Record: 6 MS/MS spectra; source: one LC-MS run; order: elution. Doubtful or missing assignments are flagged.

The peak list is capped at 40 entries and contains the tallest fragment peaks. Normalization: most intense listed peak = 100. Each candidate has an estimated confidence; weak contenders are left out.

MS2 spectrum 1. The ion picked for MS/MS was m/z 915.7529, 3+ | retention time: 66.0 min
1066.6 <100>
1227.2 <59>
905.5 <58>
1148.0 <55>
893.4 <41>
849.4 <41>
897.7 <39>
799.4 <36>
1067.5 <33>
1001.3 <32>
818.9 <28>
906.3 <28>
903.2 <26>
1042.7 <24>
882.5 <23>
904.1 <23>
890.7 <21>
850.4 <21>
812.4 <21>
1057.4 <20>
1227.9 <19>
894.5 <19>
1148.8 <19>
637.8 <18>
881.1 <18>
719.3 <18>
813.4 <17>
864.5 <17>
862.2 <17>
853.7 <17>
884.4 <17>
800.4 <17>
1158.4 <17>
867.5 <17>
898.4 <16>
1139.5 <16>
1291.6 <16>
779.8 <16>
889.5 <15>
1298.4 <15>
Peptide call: YESAYGTQFTPC(+57.02)QLLLDHANN(+0.98)SSK (confidence 0.25); alternatively YESAYGTQFTPC(+57.02)QLLLDHAN(+0.98)NSSK (confidence 0.25); alternatively YESAYGTQFTPC(+57.02)Q(+0.98)LLLDHANNSSK (confidence 0.20); alternatively YESAYGTQ(+0.98)FTPC(+57.02)QLLLDHANNSSK (confidence 0.10)
Annotated peaks, taking the likeliest candidate: y14^2 799.4, b8-H2O 882.5, y19^2 1066.6, y20^2 1148.0, y22^2 1227.2

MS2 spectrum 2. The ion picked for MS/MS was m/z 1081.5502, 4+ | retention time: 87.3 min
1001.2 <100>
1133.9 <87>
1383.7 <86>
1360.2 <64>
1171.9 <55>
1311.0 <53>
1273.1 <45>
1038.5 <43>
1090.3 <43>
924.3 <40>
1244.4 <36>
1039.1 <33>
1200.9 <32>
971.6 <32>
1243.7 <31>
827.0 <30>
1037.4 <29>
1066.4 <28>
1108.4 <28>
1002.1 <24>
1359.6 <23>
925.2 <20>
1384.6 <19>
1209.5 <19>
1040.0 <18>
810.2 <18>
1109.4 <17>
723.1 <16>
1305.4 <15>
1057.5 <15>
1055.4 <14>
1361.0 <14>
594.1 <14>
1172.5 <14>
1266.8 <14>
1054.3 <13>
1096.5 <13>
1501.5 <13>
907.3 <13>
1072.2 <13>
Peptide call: RAALPSHVVTMLDNFPTNLHPMSQLSAAITALNSESNFAR with an M+1 precursor (confidence 0.50); alternatively RAALPSHVVTMLDNFPTN(+0.98)LHPMSQLSAAITALNSESNFAR (confidence 0.15); alternatively RAALPSHVVTMLDN(+0.98)FPTNLHPMSQLSAAITALNSESNFAR (confidence 0.05)
Annotated peaks, taking the likeliest candidate: y5 594.1, y6 723.1, y7 810.2, b15^2 827.0, y8-NH3 907.3, y8 924.3, y8+i 925.2, b28^3 1001.2, y9 1037.4, b29^3 1038.5, y20^2 1054.3, b30^3 1072.2, y10 1108.4, y10+i 1109.4, b32^3 1133.9, b33^3 1171.9, b34^3 1200.9, y11 1209.5, b35^3 1243.7, b38^3 or y38-H2O^3 1359.6

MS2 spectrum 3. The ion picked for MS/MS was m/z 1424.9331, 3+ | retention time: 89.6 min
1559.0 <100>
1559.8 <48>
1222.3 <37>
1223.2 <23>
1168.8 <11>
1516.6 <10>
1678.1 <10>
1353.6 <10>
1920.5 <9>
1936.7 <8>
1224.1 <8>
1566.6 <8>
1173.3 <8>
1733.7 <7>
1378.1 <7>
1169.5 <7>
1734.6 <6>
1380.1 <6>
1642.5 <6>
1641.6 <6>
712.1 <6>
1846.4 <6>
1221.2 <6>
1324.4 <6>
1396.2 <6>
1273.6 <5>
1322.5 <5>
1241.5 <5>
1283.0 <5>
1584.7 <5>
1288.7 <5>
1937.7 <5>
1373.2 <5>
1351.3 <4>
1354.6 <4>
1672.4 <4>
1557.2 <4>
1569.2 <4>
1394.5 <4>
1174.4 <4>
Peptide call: EGVMEFLLANHPLDC(+57.02)PIC(+57.02)DQGGEC(+57.02)DLQDQSMMFGSDR with an M+1 precursor (confidence 0.80)
Annotated peaks: y6 712.1, y20^2 1168.8, y10 1173.3, y10+i 1174.4, b11 1241.5, y22^2 1273.6, b23-H2O^2 1283.0, y23^2 1353.6, b14 1566.6, y27^2 1584.7, y28^2 1641.6, y30^2 1733.7, b32^2 1846.4, b17 1936.7, b17+i 1937.7

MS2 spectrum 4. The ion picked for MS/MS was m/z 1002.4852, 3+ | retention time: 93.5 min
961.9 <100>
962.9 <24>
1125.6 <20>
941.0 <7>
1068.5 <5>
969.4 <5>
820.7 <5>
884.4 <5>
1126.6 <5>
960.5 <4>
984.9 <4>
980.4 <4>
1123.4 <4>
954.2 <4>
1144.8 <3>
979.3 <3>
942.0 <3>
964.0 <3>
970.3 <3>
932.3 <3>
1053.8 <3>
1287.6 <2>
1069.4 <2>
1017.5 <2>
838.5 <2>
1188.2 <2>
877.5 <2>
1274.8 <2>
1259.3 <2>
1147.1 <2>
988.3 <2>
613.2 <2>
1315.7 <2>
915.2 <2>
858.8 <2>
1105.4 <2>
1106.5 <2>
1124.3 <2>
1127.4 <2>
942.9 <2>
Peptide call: ENTLYQFQVSAMNIAGLGAPSTVSECFK (confidence 0.60)
Annotated peaks: b16^2 884.4, b17^2 941.0, b18-H2O^2 960.5, b18^2 969.4, y9-NH3 980.4, y10 1068.5, y10+i 1069.4, b9 1123.4, b9+i 1124.3, y11 1125.6, y11+i 1126.6, b23-H2O^2 1188.2, y24^2 1274.8

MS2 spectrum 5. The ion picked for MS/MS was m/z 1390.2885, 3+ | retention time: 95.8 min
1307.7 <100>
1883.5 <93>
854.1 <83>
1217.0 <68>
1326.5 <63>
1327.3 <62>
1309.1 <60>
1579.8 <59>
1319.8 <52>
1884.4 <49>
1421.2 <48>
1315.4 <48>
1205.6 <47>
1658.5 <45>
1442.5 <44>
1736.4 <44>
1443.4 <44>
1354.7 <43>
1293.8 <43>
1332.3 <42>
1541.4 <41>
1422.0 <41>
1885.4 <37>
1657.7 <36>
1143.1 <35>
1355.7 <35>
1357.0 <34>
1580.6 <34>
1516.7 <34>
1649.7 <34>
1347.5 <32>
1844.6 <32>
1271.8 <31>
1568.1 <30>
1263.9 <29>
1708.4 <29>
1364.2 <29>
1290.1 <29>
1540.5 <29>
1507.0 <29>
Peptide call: DKC(+57.02)PC(+57.02)C(+57.02)YGPLEC(+57.02)PVFPTELAFALDTSEGVTQDTFSR with an M+1 precursor (confidence 0.90)
Molecular formula: C180H271N45O61S4
Calculated mass: 4166.8370 Da
Annotated peaks: y7 854.1, y21^2 1143.1, b21^2 1271.8, b24^2 1421.2, y13 1442.5, y13+i 1443.4, b12 1540.5, b27^2 1579.8, b29^2 1657.7, b30^2 or a14 1708.4, b14 1736.4, y17 1844.6, b15 1883.5, b15+i 1884.4

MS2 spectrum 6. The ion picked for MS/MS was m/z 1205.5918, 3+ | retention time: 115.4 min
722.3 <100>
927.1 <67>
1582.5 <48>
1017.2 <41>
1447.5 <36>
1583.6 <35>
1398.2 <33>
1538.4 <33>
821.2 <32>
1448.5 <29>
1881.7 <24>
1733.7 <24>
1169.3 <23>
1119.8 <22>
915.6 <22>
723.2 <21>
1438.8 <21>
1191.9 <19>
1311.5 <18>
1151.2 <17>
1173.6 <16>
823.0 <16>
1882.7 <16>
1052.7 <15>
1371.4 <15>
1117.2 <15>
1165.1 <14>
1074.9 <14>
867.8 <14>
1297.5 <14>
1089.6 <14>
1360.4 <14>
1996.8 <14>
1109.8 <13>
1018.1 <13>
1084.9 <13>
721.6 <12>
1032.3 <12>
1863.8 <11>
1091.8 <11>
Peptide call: AVAQDN(+0.98)TENPDLSIIWIDPDDFPLLVPYWEK (confidence 0.20); alternatively AVAQDNTEN(+0.98)PDLSIIWIDPDDFPLLVPYWEK (confidence 0.20); alternatively AVAQ(+0.98)DNTENPDLSIIWIDPDDFPLLVPYWEK (confidence 0.15)
Annotated peaks, taking the likeliest candidate: y5 722.3, y5+i 723.2, y6 821.2, b9-NH3 927.1, y16^2 1017.2, y19^2 1173.6, b26^2 1447.5, b15 1582.5, b15+i 1583.6, y14 1733.7, b17-H2O 1863.8, b17 1881.7, b17+i 1882.7, b18 1996.8

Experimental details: enzyme=trypsin. These are CID spectra. Fragment masses are of low resolution, good to about 0.5 m/z.